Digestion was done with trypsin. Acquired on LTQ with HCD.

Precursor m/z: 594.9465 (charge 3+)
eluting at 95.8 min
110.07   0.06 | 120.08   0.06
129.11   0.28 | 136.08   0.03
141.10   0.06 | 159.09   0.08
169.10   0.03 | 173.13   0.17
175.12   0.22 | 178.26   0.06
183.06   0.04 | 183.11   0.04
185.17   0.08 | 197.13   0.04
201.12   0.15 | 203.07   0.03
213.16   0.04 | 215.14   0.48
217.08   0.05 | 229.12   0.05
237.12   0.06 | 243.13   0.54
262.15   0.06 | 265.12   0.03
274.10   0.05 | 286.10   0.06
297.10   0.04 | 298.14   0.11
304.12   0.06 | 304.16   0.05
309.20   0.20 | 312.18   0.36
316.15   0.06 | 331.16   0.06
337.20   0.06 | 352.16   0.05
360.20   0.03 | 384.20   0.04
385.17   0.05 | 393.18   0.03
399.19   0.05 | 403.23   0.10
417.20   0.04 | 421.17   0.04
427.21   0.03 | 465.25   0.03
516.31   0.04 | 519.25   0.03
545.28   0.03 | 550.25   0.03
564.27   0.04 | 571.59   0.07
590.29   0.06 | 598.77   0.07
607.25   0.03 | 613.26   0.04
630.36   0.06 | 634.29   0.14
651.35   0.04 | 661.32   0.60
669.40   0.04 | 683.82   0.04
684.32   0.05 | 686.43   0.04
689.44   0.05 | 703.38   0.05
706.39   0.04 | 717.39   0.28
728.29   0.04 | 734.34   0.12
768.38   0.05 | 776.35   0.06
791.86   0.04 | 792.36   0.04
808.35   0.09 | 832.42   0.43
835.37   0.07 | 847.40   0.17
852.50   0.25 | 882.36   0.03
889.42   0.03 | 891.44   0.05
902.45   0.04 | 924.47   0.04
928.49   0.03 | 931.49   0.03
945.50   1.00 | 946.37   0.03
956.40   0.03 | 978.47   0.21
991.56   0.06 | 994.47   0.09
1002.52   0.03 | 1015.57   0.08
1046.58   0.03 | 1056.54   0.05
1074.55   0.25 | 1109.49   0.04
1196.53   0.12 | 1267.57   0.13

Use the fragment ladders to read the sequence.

The precursor ion (m/z 594.9465, charge 3+) has a neutral mass of 1781.818 Da.

y fragments, read from the C-terminus, starting with one water and one proton (19.018):
y1 175.12: +156.10 = R
y2 312.18: +137.06 = H
y3 427.21: +115.03 = D
y4 564.27: +137.06 = H
y5 661.32: +97.05 = P
y6 847.40: +186.08 = W
y7 994.47: +147.07 = F
y8 1109.49: +115.02 = D
y9 1196.53: +87.04 = S
y10 1267.57: +71.04 = A
Subtract the last y ion from the whole peptide (MH+): 515.25 = residues left unassigned

b series, N-terminal residue first, counted from a proton (1.007):
b2 201.12: +200.11 = tentatively L/I + S, or T + V, order unknown
b3 316.15: +115.03 = D
b4 417.20: +101.05 = T

Across the two ladders, b 417.20 to the complement of y 1267.57: 99.06 = V

Combined: <gap 200.11>DTVASDFWPHDHR. These steps give only the mass of each gap.

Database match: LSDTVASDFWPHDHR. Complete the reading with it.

LS weighs 200.116, for the gap of 200.11.
Its calculated mass is 1781.812 Da, and the precursor gives 1781.818.

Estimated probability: 0.99
Fragment assignments: 110.07 -> imm(H), 120.08 -> imm(F), 159.09 -> imm(W), 173.13 -> a2+, 175.12 -> y1+, 183.11 -> b2-H2O+, 201.12 -> b2+, 274.10 -> int ASD, 286.10 -> int SDT-H2O, 298.14 -> b3-H2O+, 304.12 -> int SDT, 312.18 -> y2+, 316.15 -> b3+, 331.16 -> y5++, 399.19 -> b4-H2O+, 417.20 -> b4+, 421.17 -> int ASDF, 427.21 -> y3+, 564.27 -> y4+, 598.77 -> y9++, 634.29 -> y10++, 661.32 -> y5+, 683.82 -> y11++, 684.32 -> y11++ isotope, 734.34 -> y12++, 791.86 -> y13++, 792.36 -> y13++ isotope, 835.37 -> y14++, 847.40 -> y6+, 994.47 -> y7+, 1109.49 -> y8+, 1196.53 -> y9+, 1267.57 -> y10+
Apparently also in the isolation window: IELDSNIVER (2+, m/z 594.32): 243.13 -> b2+, 304.16 -> y2+, 403.23 -> y3+, 516.31 -> y4+, 630.36 -> y5+, 717.39 -> y6+, 832.42 -> y7+, 945.50 -> y8+, 1074.55 -> y9+